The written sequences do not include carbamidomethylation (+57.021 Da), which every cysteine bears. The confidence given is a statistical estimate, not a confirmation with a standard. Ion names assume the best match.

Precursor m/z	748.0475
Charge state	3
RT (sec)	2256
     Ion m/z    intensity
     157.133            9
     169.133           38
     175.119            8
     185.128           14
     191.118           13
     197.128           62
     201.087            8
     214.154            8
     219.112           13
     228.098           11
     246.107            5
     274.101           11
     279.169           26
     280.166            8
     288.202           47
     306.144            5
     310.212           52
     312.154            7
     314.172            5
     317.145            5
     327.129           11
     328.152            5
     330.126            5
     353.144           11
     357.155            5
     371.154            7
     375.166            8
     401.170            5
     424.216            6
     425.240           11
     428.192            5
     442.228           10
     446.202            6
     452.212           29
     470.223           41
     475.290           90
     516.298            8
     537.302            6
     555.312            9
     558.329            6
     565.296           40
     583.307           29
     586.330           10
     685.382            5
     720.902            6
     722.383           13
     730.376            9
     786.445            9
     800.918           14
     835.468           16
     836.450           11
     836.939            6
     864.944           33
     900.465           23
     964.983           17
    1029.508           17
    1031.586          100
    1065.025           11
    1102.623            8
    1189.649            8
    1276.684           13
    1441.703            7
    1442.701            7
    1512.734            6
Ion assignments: [(157.133, "a2"), (175.119, "y1"), (185.128, "b2"), (288.202, "y2"), (314.172, "b3"), (330.126, "AEE internal"), (685.382, "y12^2+"), (720.902, "y13^2+"), (800.918, "y14^2+"), (864.944, "y16^2+"), (900.465, "y17^2+"), (964.983, "y18^2+"), (1029.508, "y19^2+"), (1065.025, "y20^2+")]
Potential peptides:
1) IAEEAGACAVMALERVPADIR	0.99
Chemical formula: C94H160N28O31S2
Calculated mass: 2241.1246 Da
Mass error: -1.7 ppm
Share of listed intensity explained: 20%
Bonds covered: 10 of 20
Neutral mass: 2241.121 Da

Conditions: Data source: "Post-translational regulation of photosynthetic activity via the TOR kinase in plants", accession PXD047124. In terms of species, the sample is from Nicotiana benthamiana. Experimental condition: material: leaf; treatment: vehicle (DMSO). The proteins had been digested by trypsin. Measured on Q Exactive (HCD).